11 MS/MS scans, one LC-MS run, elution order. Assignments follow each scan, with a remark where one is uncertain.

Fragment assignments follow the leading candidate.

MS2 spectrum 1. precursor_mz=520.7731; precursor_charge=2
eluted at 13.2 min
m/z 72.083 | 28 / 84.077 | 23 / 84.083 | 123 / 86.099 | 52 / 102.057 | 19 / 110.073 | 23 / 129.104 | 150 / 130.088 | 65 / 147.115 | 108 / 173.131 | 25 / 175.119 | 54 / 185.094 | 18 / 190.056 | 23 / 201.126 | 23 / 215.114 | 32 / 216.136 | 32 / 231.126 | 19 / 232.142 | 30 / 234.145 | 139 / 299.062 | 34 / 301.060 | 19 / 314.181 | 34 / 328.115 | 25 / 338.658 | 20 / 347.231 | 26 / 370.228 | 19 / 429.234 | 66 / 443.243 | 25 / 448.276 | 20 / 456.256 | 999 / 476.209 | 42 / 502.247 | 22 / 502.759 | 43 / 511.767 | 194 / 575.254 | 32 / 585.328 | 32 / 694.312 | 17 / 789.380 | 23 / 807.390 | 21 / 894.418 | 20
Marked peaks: 147.115 is y1 | 234.145 is y2 | 347.231 is y3 | 448.276 is y4 | 585.328 is y5 | 443.243 is y8++ | 328.115 is b3 | 694.312 is b6 | 807.390 is b7 | 894.418 is b8 | 130.088 is y1-NH3 | 216.136 is y2-H2O | 575.254 is b5-H2O | 338.658 is b6-H2O++ | 789.380 is b7-H2O | 185.094 is a2 | 511.767 is prec-H2O++ | 86.099 is Imm-L/I | 110.073 is Imm-H
Top candidate: [+26.0157]-EGDKHTLSK
Assignment confidence: 85%
Other candidates: another sequence or form [15%]
Calculated monoisotopic mass: 1039.5298 Da
Protein: Protein S100-A6 (S100A6, P06703)
Residues the ladder does not order: G2-D3

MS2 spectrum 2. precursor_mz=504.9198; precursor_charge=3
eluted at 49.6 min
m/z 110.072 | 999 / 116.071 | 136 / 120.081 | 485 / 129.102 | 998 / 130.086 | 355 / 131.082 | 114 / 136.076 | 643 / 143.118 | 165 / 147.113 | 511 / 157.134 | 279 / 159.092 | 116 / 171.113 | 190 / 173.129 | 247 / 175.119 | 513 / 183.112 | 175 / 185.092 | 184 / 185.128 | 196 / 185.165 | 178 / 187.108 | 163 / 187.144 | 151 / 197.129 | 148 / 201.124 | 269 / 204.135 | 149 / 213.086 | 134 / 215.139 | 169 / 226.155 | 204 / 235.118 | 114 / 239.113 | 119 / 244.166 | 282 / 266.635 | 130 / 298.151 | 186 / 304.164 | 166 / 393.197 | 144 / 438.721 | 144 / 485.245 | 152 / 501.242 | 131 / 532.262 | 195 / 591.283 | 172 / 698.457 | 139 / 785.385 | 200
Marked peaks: none made
Top candidate: none found

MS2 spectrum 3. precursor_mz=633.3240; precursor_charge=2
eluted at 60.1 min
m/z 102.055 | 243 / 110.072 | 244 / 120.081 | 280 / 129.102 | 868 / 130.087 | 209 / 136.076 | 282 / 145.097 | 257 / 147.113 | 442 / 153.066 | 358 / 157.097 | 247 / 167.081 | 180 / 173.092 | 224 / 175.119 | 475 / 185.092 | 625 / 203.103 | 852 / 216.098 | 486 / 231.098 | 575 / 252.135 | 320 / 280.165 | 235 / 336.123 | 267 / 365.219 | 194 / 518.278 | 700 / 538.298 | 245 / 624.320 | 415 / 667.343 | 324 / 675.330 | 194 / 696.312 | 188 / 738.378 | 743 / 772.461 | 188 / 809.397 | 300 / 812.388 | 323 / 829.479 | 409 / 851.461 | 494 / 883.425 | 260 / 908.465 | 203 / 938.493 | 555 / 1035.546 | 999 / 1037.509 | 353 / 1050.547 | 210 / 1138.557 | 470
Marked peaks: 175.119 is y1 | 538.298 is y4 | 667.343 is y5 | 738.378 is y6 | 851.461 is y7 | 938.493 is y8 | 1035.546 is y9 | 518.278 is y9++ | 231.098 is b2 | 203.103 is a2 | 624.320 is prec-H2O++ | 157.097 is internal PS-CO | 167.081 is internal PS-H2O | 185.092 is internal PS | 102.055 is Imm-E | 136.076 is Imm-Y
Top candidate: TEPSIAEYTVR
Assignment confidence: 90%
Calculated monoisotopic mass: 1264.6299 Da
Residues the ladder does not order: T1-E2, Y8-V10

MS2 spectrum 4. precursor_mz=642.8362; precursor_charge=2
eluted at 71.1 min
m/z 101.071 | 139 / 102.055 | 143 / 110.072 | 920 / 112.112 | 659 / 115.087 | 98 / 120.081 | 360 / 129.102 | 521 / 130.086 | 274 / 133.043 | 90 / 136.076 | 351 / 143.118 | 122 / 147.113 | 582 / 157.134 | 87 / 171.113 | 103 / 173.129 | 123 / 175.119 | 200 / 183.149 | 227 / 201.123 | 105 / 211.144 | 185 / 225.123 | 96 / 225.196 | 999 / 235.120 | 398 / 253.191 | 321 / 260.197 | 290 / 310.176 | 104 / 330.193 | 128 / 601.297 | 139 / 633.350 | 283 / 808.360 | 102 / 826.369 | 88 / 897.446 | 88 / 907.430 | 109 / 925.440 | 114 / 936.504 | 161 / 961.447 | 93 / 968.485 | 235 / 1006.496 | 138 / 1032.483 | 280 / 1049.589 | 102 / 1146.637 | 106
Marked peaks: 147.113 is y1 | 310.176 is y2 | 601.297 is y4 | 961.447 is y7 | 1032.483 is y8 | 253.191 is b2 | 129.102 is y1-H2O | 130.086 is y1-NH3 | 897.446 is y7-CH4SO | 968.485 is y8-CH4SO | 112.112 is a1 | 225.196 is a2 | 101.071 is Imm-Q | 136.076 is Imm-Y
Top candidate: [+26.0157]-LLANM[+15.9949]VYQYK
Assignment confidence: 85%
Other candidates: another sequence or form [15%]
Calculated monoisotopic mass: 1283.6584 Da
Protein: Proteasome subunit beta type-5 (PSMB5, P28074)
Residues the ladder does not order: L1-L2, N4-V6, Y7-Q8

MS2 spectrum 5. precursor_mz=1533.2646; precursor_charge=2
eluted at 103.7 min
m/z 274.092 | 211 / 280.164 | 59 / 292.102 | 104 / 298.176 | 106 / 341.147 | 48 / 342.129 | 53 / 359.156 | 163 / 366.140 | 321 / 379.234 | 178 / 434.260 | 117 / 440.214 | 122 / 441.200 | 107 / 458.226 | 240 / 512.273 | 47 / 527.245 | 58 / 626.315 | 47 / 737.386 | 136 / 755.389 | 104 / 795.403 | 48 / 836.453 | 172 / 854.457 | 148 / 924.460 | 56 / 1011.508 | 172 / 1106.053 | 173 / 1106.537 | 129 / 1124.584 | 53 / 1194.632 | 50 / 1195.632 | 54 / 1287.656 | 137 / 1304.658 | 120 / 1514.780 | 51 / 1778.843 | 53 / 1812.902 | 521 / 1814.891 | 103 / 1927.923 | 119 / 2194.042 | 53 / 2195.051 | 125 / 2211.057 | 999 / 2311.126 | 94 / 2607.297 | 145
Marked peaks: 434.260 is y4 | 1011.508 is y9 | 1124.584 is y10 | 1287.656 is y11 | 1514.780 is y13 | 1812.902 is y16 | 1927.923 is y17 | 2211.057 is y19 | 2607.297 is y23 | 359.156 is b3 | 458.226 is b4 | 755.389 is b7 | 854.457 is b8 | 2194.042 is y19-NH3 | 341.147 is b3-H2O | 342.129 is b3-NH3 | 440.214 is b4-H2O | 441.200 is b4-NH3 | 737.386 is b7-H2O | 836.453 is b8-H2O | 280.164 is internal PLS-H2O | 298.176 is internal PLS | 527.245 is internal YLSY | 2195.051 is y19-NH3 isotope
Top candidate: QTEVPLSVPWDPSNQVYLSYNNVSSLK with an M+1 precursor
Assignment confidence: 90%
Calculated monoisotopic mass: 3063.5189 Da
Protein: Acyl-coenzyme A thioesterase 11 (ACOT11, Q8WXI4)
Residues the ladder does not order: Q1-E3, P5-S7, P9-W10, P12-N14, Q15-V16, S19-V23, S24-K27

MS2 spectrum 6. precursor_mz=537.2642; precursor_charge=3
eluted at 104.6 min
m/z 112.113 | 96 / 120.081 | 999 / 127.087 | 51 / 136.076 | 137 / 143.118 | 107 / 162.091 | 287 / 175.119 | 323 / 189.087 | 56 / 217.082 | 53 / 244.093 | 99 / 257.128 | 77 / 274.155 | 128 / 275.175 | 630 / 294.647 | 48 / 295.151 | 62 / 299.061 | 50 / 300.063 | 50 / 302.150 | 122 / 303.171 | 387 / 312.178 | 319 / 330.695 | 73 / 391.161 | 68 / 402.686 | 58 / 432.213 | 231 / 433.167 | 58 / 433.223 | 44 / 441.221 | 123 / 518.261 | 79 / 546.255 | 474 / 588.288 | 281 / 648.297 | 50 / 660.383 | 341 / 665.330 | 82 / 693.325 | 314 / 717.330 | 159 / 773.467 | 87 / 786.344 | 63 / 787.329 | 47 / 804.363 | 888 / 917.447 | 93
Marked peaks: 175.119 is y1 | 312.178 is y2 | 441.221 is y3 | 588.288 is y4 | 294.647 is y4++ | 717.330 is y5 | 804.363 is y6 | 402.686 is y6++ | 917.447 is y7 | 303.171 is b2 | 432.213 is b3 | 546.255 is b4 | 693.325 is b5 | 295.151 is y2-NH3 | 787.329 is y6-NH3 | 112.113 is a1 | 275.175 is a2 | 518.261 is a4 | 665.330 is a5 | 189.087 is internal SE-CO | 217.082 is internal SE | 244.093 is internal EN | 391.161 is internal ENF | 120.081 is Imm-F | 136.076 is Imm-Y
Top candidate: [+26.0157]-LYENFISEFEHR
Assignment confidence: 90%
Calculated monoisotopic mass: 1608.7573 Da
Protein: 26S proteasome non-ATPase regulatory subunit 13 (PSMD13, Q9UNM6)
Residues the ladder does not order: L1-Y2

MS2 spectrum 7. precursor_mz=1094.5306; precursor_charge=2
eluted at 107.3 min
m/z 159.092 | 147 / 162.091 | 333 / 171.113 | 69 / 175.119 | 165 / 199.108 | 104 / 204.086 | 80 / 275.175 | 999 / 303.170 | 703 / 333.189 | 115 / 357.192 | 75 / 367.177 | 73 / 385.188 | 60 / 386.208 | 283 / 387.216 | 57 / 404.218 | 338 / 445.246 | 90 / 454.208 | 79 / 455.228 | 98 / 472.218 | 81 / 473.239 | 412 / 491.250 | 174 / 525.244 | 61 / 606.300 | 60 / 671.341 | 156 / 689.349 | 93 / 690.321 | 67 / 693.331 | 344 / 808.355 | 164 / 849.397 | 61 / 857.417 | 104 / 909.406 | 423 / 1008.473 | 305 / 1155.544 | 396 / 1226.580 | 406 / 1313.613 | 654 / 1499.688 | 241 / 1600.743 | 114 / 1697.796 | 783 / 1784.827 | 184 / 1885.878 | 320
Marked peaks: 175.119 is y1 | 333.189 is y3 | 606.300 is y5 | 693.331 is y6 | 808.355 is y7 | 909.406 is y8 | 1008.473 is y9 | 1155.544 is y10 | 1226.580 is y11 | 1313.613 is y12 | 1499.688 is y13 | 1600.743 is y14 | 1697.796 is y15 | 849.397 is y15++ | 1784.827 is y16 | 1885.878 is y17 | 303.170 is b2 | 404.218 is b3 | 491.250 is b4 | 689.349 is b6 | 386.208 is b3-H2O | 473.239 is b4-H2O | 671.341 is b6-H2O | 857.417 is b7-H2O | 275.175 is a2 | 171.113 is internal PT-CO | 199.108 is internal PT | 367.177 is internal PTW-H2O | 385.188 is internal PTW | 472.218 is internal SPTW | 690.321 is internal PTWSAF | 159.092 is Imm-W
Top candidate: [+26.0157]-IYTSPTWSAFVTDSSWSAR
Assignment confidence: 80%
Other candidates: another sequence or form [20%]

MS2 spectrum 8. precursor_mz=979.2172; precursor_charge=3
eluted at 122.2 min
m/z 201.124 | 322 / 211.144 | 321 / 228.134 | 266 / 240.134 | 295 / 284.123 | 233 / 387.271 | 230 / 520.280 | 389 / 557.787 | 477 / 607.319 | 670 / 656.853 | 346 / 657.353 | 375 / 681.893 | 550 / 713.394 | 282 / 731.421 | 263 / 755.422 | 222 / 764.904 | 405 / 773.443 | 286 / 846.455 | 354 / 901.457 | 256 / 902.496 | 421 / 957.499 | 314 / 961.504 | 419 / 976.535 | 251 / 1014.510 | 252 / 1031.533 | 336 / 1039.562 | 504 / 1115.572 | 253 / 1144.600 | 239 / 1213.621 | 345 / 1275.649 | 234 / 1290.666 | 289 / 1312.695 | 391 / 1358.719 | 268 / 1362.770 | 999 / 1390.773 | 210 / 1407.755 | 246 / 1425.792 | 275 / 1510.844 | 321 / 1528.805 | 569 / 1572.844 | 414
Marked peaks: 387.271 is y3 | 773.443 is y7 | 902.496 is y8 | 1039.562 is y9 | 520.280 is y9++ | 1362.770 is y12 | 681.893 is y12++ | 755.422 is y13++ | 557.787 is b10++ | 1213.621 is b11 | 607.319 is b11++ | 1312.695 is b12 | 656.853 is b12++ | 1425.792 is b13 | 713.394 is b13++ | 1572.844 is b14 | 1407.755 is b13-H2O | 211.144 is internal PL | 228.134 is internal LN | 657.353 is b12++ isotope
Top candidate: SFQAERPALNVVIFPLLHEGLTDVIR with an M+1 precursor
Assignment confidence: 90%
Calculated monoisotopic mass: 2933.6127 Da
Protein: F-box/LRR-repeat protein 18 (FBXL18, Q96ME1)
Residues the ladder does not order: S1-N10, P15-L17, G20-D23, V24-R26

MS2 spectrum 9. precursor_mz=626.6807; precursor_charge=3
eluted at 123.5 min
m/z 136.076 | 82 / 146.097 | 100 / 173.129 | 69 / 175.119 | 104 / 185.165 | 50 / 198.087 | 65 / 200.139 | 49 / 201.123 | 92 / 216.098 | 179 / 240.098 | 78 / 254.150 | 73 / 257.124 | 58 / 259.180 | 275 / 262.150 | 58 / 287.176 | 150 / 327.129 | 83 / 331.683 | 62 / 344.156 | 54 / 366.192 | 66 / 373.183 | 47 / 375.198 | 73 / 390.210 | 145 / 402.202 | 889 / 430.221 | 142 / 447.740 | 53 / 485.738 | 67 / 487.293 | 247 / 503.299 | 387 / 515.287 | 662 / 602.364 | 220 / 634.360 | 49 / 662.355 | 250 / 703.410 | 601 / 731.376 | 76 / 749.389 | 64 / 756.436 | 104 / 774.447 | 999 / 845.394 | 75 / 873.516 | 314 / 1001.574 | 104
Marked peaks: 175.119 is y1 | 262.150 is y2 | 390.210 is y3 | 503.299 is y4 | 602.364 is y5 | 703.410 is y6 | 774.447 is y7 | 873.516 is y8 | 1001.574 is y9 | 287.176 is b2 | 402.202 is b3 | 515.287 is b4 | 662.355 is b5 | 749.389 is b6 | 373.183 is y3-NH3 | 756.436 is y7-H2O | 731.376 is b6-H2O | 259.180 is a2 | 487.293 is a4 | 634.360 is a5 | 173.129 is internal TV-CO | 198.087 is internal SQ-H2O | 201.123 is internal TV | 216.098 is internal SQ | 257.124 is internal QQ | 344.156 is internal SQQ
Top candidate: [+26.0157]-LFDIFSQQVATVIQSR
Assignment confidence: 90%
Calculated monoisotopic mass: 1877.0047 Da
Protein: Vacuolar protein sorting-associated protein 35 (VPS35, Q96QK1)
Residues the ladder does not order: L1-F2

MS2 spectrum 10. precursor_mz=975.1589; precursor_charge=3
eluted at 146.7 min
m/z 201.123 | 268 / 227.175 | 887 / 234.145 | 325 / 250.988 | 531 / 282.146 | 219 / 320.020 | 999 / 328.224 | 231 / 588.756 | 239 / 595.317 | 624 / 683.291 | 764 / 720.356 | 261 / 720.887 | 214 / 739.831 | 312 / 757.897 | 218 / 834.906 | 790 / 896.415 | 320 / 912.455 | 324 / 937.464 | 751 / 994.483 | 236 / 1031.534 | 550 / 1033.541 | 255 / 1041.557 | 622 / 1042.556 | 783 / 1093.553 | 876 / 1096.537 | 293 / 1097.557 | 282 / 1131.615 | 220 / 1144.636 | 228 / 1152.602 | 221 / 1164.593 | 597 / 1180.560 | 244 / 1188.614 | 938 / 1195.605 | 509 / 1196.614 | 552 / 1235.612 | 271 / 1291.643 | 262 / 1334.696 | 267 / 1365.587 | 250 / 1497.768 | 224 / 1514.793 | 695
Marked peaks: 896.415 is y7 | 1096.537 is y9 | 1195.605 is y10 | 1041.557 is b9 | 1188.614 is b10 | 1042.556 is b9 isotope | 1196.614 is y10 isotope
Top candidate: RTEIIEDLAFYSSTVVSLLM[+15.9949]TC[+57.0215]VEK with an M+3 precursor
Assignment confidence: 60%
Other candidates: another sequence or form [40%]

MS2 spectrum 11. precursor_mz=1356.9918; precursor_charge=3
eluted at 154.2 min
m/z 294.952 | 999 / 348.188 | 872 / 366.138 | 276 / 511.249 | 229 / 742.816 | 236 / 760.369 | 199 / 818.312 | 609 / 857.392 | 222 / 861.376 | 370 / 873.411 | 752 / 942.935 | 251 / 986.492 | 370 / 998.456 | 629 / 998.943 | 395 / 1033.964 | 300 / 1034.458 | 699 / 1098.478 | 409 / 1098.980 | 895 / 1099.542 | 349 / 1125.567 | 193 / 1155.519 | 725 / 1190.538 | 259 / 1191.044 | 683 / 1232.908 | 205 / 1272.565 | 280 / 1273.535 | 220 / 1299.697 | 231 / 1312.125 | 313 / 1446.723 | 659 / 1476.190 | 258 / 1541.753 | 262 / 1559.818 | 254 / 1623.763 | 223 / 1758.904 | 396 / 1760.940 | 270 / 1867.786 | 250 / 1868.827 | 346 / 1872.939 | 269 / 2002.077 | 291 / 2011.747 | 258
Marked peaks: 348.188 is y3 | 511.249 is y4 | 873.411 is y7 | 986.492 is y8 | 1299.697 is y11 | 1446.723 is y12 | 1559.818 is y13 | 1758.904 is y15 | 1272.565 is b11 | 1867.786 is b16 | 998.456 is b17++ | 1033.964 is b18++ | 1098.478 is b19++ | 1190.538 is b21++ | 742.816 is b13-H2O++ | 1476.190 is b26-NH3++ | 1034.458 is b18++ isotope | 1098.980 is b19++ isotope | 1191.044 is b21++ isotope
Top candidate: PEEVHHGEEEVETFAFQAEIAQLM[+15.9949]SLIINTFYSNK with an M+2 precursor
Assignment confidence: 80%
Other candidates: PEEVHHGEEEVETFAFQ[+0.9840]AEIAQLM[+15.9949]SLIINTFYSNK with an M+1 precursor [10%]
Protein: Heat shock protein HSP 90-beta (HSP90AB1, P08238)

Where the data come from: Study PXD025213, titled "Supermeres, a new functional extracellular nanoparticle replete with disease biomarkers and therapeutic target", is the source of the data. Species sampled: Homo sapiens. The digesting enzyme was trypsin. Spectra were recorded on Q Exactive Plus using HCD fragmentation.